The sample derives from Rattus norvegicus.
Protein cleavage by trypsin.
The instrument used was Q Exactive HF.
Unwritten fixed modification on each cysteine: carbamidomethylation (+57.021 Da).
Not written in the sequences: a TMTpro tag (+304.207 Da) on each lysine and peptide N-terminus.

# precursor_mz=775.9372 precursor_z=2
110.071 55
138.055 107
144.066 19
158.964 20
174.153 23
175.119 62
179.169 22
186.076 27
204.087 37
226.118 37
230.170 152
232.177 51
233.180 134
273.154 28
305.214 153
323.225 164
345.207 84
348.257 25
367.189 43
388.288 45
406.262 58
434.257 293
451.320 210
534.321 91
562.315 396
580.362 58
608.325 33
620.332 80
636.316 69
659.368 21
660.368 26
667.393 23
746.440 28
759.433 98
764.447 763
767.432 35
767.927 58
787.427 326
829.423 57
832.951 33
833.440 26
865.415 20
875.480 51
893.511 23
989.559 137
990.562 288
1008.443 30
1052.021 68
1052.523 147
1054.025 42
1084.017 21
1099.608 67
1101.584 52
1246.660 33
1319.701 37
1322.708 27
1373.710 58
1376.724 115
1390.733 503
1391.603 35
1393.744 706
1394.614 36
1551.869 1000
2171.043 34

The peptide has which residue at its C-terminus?
K = lysine.

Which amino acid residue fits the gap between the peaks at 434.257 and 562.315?
The step is 128.058; glutamine (Q) has residue mass 128.059 and matches it.

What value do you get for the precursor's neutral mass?
Result 1549.860 Da; calc: (m/z − 1.00728) × 2.

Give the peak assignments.
451.320,y1
580.362,y2
667.393,y3
764.447,y4
989.559,y6
434.257,b1
562.315,b2
659.368,b3
787.427,b4
746.440,y4-H2O
875.480,y5-NH3
1099.608,y7-H2O
406.262,a1
534.321,a2
759.433,a4
305.214,cleaved tag

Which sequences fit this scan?
EQPQPSEK
ID confidence: 99%

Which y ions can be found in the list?
y1, y2, y3, y4 and y6.

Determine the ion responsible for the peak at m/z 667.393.
The peak at m/z 667.393 is y3: the last 3 residues (SEK), charge 1+.

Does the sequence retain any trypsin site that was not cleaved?
No.